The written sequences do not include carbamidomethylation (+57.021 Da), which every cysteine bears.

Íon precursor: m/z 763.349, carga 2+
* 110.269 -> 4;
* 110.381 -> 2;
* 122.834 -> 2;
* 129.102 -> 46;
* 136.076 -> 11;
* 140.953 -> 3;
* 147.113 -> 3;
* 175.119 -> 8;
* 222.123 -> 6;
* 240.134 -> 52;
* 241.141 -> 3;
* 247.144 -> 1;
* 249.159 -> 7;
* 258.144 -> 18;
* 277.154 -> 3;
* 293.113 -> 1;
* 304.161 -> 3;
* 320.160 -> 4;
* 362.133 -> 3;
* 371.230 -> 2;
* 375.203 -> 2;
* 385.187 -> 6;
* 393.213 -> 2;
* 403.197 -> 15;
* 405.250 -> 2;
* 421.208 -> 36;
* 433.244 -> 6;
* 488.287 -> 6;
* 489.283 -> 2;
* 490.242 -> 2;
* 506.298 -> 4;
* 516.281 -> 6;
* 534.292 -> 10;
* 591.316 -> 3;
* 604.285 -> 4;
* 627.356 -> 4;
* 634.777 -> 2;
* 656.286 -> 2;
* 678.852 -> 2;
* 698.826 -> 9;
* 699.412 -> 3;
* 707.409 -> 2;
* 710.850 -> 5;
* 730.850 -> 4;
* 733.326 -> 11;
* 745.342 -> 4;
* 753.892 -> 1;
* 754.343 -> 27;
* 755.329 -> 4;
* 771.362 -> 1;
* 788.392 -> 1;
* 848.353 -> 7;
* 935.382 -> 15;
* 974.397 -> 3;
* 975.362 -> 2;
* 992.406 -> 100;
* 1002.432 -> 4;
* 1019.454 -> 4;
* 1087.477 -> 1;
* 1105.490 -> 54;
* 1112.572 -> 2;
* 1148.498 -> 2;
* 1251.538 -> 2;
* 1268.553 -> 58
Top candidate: EKYIGSDENWER
Confidence: secure
PTMs: none; Calculated monoisotopic mass: 1524.6845 Da; Bond coverage: 11 of 11; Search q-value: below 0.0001; Protein: Threonine--tRNA ligase (thrS, A0A6N2RVF7); Measured neutral mass: 1524.683 Da; Stretches of unproven order: none
Explained peaks: [(136.076, "immonium Y"), (175.119, "y1"), (240.134, "b2-H2O"), (249.159, "int. YI-CO"), (258.144, "b2"), (277.154, "int. YI"), (304.161, "y2"), (393.213, "a3"), (403.197, "b3-H2O"), (405.250, "int. KYI"), (421.208, "b3"), (490.242, "y3"), (506.298, "a4"), (516.281, "b4-H2O"), (534.292, "b4"), (591.316, "b5"), (604.285, "y4"), (634.777, "y10++"), (698.826, "y11++"), (733.326, "y5"), (754.343, "precursor-H2O++"), (848.353, "y6"), (935.382, "y7"), (974.397, "y8-H2O"), (992.406, "y8"), (1087.477, "y9-H2O"), (1105.490, "y9"), (1268.553, "y10")]

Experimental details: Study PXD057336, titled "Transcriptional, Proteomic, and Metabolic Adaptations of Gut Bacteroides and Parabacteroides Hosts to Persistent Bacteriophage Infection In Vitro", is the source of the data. Digested with trypsin. Fragmentation: HCD; instrument: Orbitrap Exploris 480.